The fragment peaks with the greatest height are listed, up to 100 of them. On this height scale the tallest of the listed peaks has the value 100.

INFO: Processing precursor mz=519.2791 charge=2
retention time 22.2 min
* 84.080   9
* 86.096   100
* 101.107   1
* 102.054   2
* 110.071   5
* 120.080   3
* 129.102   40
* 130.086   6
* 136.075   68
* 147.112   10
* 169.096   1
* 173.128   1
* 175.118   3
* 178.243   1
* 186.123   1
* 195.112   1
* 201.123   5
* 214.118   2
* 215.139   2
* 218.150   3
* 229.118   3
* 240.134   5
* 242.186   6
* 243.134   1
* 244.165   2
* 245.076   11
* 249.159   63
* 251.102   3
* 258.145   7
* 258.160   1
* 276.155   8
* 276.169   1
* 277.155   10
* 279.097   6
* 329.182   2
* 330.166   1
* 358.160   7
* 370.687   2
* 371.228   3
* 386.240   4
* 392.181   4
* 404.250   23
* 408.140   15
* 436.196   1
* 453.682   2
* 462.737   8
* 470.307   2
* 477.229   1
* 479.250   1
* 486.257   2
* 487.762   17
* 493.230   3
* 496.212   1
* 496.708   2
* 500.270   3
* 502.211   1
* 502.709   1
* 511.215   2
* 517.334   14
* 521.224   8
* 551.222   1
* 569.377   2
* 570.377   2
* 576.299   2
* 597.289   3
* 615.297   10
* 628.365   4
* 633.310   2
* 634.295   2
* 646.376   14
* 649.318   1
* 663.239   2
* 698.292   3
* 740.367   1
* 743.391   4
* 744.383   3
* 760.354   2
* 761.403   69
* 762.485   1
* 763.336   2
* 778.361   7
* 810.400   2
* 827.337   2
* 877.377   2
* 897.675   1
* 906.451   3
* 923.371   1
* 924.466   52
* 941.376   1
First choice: IYDEIKEK
Probability correct: 0.99
Modified residues: none; Mass error: -0.4 ppm; Intensity explained: 82%; Cleavages seen: 7 of 7
Peaks accounted for: 84.08 is immonium K-NH3, 86.10 is immonium L/I, 101.11 is immonium K, 102.05 is immonium E, 129.10 is y1-H2O, 130.09 is y1-NH3, 136.08 is immonium Y, 147.11 is y1, 215.14 is internal EI-CO, 242.19 is internal IK, 243.13 is internal EI, 245.08 is internal DE, 249.16 is a2, 251.10 is internal YD-CO, 258.15 is y2-H2O, 276.16 is y2, 277.16 is b2, 279.10 is internal YD, 358.16 is internal DEI, 371.23 is internal EIK, 386.24 is y3-H2O, 392.18 is b3, 404.25 is y3, 408.14 is internal YDE, 462.74 is y7++, 486.26 is internal DEIK, 493.23 is a4, 500.27 is internal EIKE, 517.33 is y4, 521.22 is b4, 628.37 is y5-H2O, 646.38 is y5, 743.39 is y6-H2O, 761.40 is y6, 906.45 is y7-H2O, 924.47 is y7

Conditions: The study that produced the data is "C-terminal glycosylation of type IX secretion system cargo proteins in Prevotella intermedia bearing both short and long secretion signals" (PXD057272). Sampled organism(s): Prevotella intermedia ATCC 25611 = DSM 20706. Conditions of this sample: strain: ATCC 25611; medium: brain-heart infusion and tryptic soy broth with hemin, vitamin K and cysteine; time: 24 h growth. The proteins underwent trypsin digestion. Measured on Orbitrap Fusion Lumos.